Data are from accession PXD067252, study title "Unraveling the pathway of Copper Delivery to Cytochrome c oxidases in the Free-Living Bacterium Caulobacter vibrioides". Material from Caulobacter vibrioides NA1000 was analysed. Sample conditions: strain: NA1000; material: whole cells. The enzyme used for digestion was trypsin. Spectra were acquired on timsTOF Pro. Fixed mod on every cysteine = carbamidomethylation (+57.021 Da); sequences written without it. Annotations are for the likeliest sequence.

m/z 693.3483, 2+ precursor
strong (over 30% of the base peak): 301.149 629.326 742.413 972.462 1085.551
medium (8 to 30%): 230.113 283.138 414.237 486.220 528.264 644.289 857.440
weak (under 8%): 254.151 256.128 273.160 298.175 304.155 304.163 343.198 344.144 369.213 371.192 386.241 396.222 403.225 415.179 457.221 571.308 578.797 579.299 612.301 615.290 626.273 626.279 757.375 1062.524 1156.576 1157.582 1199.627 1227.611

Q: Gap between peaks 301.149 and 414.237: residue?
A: The gap is 113.088, which matches leucine or isoleucine (L/I), residue mass 113.084.

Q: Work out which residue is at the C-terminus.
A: Arginine, i.e. R.

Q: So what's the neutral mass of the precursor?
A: 1384.682 Da, calculated as (m/z − 1.00728) × 2.

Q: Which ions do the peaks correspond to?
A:
304.16  y2 +ER
403.23  y3 +V
629.33  y5 +PE
742.41  y6 +L
857.44  y7 +D
972.46  y8 +D
1085.55  y9 +L
1156.58  y10 +A
578.80  y10²⁺
1227.61  y11 +A
230.11  b3 +SAA
301.15  b4 +A
414.24  b5 +L
644.29  b7 +DD
757.38  b8 +L
612.30  y5-NH3
283.14  b4-H2O
396.22  b5-H2O
626.28  b7-H2O
386.24  a5
344.14  int LDD
371.19  int AALD
415.18  int ALDD
579.30  y10²⁺ M+1
1157.58  y10 M+1

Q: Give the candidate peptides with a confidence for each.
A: SAAALDDLPEVER
Reliability: 0.99

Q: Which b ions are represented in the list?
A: b3, b4, b5, b7 and b8.

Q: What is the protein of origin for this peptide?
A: TonB-dependent receptor (CCNA_01042, A0A0H3C705), residues 122 to 134.

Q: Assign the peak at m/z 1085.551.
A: m/z: 1085.551 | Ion: y9 | Description: the last 9 residues (LDDLPEVER), charge 1+